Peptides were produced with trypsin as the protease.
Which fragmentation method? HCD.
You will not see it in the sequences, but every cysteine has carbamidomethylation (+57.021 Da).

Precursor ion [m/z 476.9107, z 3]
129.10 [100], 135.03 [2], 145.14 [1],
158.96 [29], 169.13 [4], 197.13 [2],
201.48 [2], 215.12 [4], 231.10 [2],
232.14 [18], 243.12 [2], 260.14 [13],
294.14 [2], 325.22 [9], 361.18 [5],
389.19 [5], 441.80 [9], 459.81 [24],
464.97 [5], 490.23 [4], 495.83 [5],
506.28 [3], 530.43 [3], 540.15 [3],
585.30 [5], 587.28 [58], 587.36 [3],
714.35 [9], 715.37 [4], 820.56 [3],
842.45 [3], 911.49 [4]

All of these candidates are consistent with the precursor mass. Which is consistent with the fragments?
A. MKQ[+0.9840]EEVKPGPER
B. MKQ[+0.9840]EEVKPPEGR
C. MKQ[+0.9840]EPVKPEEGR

C; MKQ[+0.9840]EPVKPEEGR.

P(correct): 99%
Peak annotations:
* 232.14 = y(2)
* 243.12 = b(2)-NH3
* 260.14 = b(2)
* 294.14 = y(5)^2+
* 325.22 = int(PVK)
* 361.18 = y(3)
* 389.19 = b(3)
* 490.23 = y(4)
* 585.30 = y(10)^2+
* 587.28 = y(5)
* 714.35 = b(6)
* 715.37 = y(6)
* 842.45 = b(7)
* 911.49 = y(8)